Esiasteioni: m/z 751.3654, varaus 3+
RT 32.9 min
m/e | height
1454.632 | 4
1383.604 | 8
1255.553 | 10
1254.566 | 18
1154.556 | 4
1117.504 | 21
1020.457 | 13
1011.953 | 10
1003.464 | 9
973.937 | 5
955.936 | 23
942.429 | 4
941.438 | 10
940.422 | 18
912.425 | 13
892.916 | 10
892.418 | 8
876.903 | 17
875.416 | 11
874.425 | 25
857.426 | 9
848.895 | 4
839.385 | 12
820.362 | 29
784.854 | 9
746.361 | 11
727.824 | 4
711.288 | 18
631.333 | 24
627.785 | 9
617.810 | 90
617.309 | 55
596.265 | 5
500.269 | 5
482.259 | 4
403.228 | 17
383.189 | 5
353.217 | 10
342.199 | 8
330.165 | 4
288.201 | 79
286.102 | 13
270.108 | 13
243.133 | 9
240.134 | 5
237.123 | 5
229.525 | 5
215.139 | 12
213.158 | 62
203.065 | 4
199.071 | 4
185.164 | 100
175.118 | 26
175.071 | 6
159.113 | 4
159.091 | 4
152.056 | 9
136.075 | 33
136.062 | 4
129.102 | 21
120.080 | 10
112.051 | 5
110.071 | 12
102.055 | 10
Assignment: VLESAIANAEHNEGADIDDLR (confident, 99%)
PTMs: none
Cleavages seen: 17 of 20
Protein's organism: Vibrio cholerae
Order not fixed by the main ion series: V1-L2, G14-A15, I17-D18
Annotation: imm E (102.055), imm H (110.071), y1 (175.118), a2 (185.164), b2 (213.158), internal LE-28 (215.139), internal LE (243.133), y2 (288.201), internal LES (330.165), b3 (342.199), y3 (403.228), b5-18 (482.259), b5 (500.269), y11^2 (627.785), y5 (631.333), y13^2 (727.824), y6 (746.361), y14^2 (784.854), y15^2 (820.362), y8 (874.425), y16^2 (876.903), y17^2 (912.425), y18^2 (955.936), b19-18^2 (973.937), y9 (1003.464), y19-17^2 (1011.953), y19^2 (1020.457), y10 (1117.504), y11 (1254.566), y12 (1383.604), y13 (1454.632)

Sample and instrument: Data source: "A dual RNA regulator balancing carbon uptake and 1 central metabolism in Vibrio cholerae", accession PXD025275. The sample analysed here came from Vibrio cholerae O1 biovar El Tor str. N16961. Sample details: material: cell lysate immunoprecipitate; genotype: wild type with empty vector control; treatment: anti-FLAG pull-down; medium: LB; time: mid-log phase. Protease: trypsin. Precursors were fragmented using HCD; instrument: Q Exactive Plus.